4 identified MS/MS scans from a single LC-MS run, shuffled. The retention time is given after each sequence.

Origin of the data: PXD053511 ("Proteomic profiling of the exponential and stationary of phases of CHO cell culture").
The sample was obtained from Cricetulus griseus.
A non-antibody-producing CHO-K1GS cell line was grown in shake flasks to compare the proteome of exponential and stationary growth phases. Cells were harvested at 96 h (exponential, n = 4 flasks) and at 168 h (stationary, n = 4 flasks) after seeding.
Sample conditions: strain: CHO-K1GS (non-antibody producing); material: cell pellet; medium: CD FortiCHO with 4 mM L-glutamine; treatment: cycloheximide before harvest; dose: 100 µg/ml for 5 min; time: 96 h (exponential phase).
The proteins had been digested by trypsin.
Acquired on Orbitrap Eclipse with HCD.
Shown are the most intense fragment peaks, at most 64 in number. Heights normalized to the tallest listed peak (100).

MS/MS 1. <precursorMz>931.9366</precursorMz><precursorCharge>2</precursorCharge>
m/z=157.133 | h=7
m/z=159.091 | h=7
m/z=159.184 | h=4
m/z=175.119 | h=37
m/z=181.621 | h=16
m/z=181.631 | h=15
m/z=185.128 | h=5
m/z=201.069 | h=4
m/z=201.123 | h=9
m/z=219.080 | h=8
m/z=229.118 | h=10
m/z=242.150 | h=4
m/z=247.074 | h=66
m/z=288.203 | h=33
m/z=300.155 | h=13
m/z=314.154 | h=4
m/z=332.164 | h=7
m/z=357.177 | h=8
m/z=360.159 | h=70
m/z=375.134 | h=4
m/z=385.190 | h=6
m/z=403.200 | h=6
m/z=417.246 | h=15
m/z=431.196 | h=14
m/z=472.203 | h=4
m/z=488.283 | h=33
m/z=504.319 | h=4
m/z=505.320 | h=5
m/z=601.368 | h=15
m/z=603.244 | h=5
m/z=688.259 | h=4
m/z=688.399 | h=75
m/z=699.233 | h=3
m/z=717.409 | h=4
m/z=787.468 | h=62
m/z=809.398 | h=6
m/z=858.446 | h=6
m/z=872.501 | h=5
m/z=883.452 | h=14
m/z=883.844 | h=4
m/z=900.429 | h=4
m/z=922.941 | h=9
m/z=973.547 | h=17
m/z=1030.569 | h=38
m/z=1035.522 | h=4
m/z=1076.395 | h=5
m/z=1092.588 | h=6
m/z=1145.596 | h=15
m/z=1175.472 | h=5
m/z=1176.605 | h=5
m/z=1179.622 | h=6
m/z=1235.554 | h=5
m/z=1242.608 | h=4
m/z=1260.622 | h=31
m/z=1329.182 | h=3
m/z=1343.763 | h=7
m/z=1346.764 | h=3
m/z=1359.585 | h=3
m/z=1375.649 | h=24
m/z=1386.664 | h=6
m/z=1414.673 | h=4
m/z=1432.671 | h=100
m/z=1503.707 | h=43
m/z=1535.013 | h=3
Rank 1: MDLAGDS(fo)DGWVSLAELR (fairly confident)
Annotation: 157.133 is int(LA-CO), 159.091 is imm(W), 175.119 is y1, 185.128 is int(LA), 201.123 is int(SL), 219.080 is a2, 229.118 is int(DL), 242.150 is int(LAG), 247.074 is b2, 288.203 is y2, 300.155 is int(DLA), 332.164 is a3, 357.177 is int(DLAG), 360.159 is b3, 403.200 is a4, 417.246 is y3, 431.196 is b4, 488.283 is y4, 601.368 is y5, 603.244 is b6, 688.399 is y6, 787.468 is y7, 973.547 is y8, 1030.569 is y9, 1076.395 is b10, 1145.596 is y10, 1175.472 is b11, 1242.608 is y11-H2O, 1260.622 is y11, 1375.649 is y12, 1414.673 is y13-H2O, 1432.671 is y13, 1503.707 is y14
RT: 104.3 min

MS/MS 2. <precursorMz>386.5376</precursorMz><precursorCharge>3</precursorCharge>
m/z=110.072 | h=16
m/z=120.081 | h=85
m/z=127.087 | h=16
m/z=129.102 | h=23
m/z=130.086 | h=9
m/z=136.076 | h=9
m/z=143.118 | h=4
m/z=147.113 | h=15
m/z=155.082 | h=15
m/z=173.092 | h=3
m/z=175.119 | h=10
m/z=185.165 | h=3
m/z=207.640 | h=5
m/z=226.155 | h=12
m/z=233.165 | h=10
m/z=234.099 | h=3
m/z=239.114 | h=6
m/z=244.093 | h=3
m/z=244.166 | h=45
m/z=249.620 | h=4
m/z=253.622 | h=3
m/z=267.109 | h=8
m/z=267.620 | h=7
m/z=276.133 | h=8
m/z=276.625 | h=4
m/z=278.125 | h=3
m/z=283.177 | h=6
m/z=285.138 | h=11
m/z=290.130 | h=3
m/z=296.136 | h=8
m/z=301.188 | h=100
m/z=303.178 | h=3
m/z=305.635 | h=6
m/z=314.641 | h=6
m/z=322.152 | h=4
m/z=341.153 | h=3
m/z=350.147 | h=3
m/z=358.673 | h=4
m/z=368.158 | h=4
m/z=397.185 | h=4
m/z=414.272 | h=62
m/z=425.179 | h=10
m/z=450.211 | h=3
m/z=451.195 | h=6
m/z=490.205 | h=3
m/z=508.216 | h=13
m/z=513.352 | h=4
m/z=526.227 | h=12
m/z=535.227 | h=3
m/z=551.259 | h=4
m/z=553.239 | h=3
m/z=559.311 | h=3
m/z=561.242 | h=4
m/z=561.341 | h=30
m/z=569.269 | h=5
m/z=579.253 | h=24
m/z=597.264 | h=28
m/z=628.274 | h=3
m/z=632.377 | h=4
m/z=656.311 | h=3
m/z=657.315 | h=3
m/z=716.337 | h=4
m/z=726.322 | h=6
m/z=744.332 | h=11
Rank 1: GTHETAFLGPK (confident)
Annotation: 110.072 is imm(H), 120.081 is imm(F), 127.087 is int(GP-CO), 129.102 is y1-H2O, 130.086 is y1-NH3, 147.113 is y1, 155.082 is int(GP), 173.092 is int(TA), 207.640 is y4^2, 226.155 is y2-H2O, 239.114 is int(TH), 244.166 is y2, 267.109 is int(HE), 278.125 is b3-H2O, 283.177 is y3-H2O, 290.130 is b6-H2O^2, 296.136 is b3, 301.188 is y3, 350.147 is int(THE-H2O), 368.158 is int(THE), 397.185 is a4, 414.272 is y4, 425.179 is b4, 508.216 is b5-H2O, 526.227 is b5, 561.341 is y5, 569.269 is a6, 579.253 is b6-H2O, 597.264 is b6, 632.377 is y6, 716.337 is a7, 726.322 is b7-H2O, 744.332 is b7
RT: 27.3 min

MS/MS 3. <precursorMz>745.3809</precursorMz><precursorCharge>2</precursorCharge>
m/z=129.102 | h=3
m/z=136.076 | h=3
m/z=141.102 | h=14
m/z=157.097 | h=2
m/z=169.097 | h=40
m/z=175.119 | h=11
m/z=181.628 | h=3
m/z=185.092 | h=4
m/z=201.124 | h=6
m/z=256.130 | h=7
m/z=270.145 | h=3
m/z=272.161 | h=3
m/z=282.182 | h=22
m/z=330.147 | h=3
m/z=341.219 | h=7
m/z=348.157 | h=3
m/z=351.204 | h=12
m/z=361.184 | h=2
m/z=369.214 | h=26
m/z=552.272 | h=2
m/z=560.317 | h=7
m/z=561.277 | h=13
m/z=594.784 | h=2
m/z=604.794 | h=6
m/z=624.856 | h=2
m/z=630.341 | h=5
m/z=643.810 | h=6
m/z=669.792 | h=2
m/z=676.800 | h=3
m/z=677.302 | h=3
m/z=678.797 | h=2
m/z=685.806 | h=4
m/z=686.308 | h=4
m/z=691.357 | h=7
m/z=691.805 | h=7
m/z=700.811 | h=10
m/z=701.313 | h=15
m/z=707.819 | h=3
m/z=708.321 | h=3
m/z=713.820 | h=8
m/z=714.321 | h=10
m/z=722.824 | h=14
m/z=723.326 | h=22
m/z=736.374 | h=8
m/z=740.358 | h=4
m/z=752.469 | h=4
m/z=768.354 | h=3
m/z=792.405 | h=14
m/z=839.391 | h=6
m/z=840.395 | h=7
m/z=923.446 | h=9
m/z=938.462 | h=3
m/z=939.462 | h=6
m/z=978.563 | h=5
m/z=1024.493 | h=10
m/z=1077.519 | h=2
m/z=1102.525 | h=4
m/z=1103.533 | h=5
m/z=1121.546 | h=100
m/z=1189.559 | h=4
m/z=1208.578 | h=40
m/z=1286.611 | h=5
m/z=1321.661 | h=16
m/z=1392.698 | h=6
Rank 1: PALSPTMTMGTVQR (confident)
Annotation: 141.102 is a2, 157.097 is int(SP-CO), 169.097 is b2, 175.119 is y1, 185.092 is int(SP), 201.124 is int(LS), 272.161 is int(ALS), 282.182 is b3, 330.147 is int(PTM), 341.219 is a4, 351.204 is b4-H2O, 369.214 is b4, 552.272 is y10-H2O^2, 560.317 is y5, 561.277 is y10^2, 604.794 is y11^2, 691.357 is y6, 736.374 is precursor-H2O^2, 792.405 is y7, 923.446 is y8, 1024.493 is y9, 1103.533 is y10-H2O, 1121.546 is y10, 1208.578 is y11, 1321.661 is y12, 1392.698 is y13
RT: 56.5 min

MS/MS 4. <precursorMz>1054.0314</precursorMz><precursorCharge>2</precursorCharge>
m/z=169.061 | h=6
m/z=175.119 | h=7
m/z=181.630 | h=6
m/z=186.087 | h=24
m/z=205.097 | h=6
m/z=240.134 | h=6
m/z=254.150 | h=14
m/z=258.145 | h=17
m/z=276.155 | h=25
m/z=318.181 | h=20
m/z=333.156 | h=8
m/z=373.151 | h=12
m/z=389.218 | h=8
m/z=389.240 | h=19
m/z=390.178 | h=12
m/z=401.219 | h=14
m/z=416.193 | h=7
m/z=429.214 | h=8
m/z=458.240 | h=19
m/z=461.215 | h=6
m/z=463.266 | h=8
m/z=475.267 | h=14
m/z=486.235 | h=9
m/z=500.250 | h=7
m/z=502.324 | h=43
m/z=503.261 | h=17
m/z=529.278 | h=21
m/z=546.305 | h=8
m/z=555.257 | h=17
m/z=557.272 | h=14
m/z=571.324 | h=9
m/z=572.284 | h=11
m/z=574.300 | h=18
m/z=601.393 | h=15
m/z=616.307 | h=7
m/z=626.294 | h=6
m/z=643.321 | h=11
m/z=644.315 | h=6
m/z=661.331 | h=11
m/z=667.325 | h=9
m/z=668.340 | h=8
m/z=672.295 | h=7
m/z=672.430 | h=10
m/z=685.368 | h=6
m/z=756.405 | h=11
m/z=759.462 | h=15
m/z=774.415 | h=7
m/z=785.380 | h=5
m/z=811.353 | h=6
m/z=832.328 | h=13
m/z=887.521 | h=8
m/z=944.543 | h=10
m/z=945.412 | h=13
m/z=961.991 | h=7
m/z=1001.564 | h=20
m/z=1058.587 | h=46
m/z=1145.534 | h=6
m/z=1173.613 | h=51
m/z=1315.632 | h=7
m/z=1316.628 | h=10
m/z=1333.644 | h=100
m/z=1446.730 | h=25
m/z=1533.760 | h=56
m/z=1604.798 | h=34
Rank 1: GQFGLASIC(cam)N(deam)GGGGASAVLIEK (confident)
Annotation: 169.061 is b2-NH3, 186.087 is b2, 205.097 is int(FG), 258.145 is y2-H2O, 276.155 is y2, 318.181 is int(FGL), 333.156 is b3, 373.151 is b4-NH3, 389.218 is int(FGLA), 389.240 is y3, 390.178 is b4, 475.267 is a5, 486.235 is b5-NH3, 502.324 is y4, 503.261 is b5, 546.305 is a6, 557.272 is b6-NH3, 574.300 is b6, 601.393 is y5, 643.321 is b7-H2O, 661.331 is b7, 667.325 is y14^2, 672.430 is y6, 756.405 is b8-H2O, 759.462 is y7, 774.415 is b8, 887.521 is y9, 944.543 is y10, 1001.564 is y11, 1058.587 is y12, 1173.613 is y13, 1315.632 is y14-H2O, 1316.628 is y14-NH3, 1333.644 is y14, 1446.730 is y15, 1533.760 is y16, 1604.798 is y17
RT: 85.0 min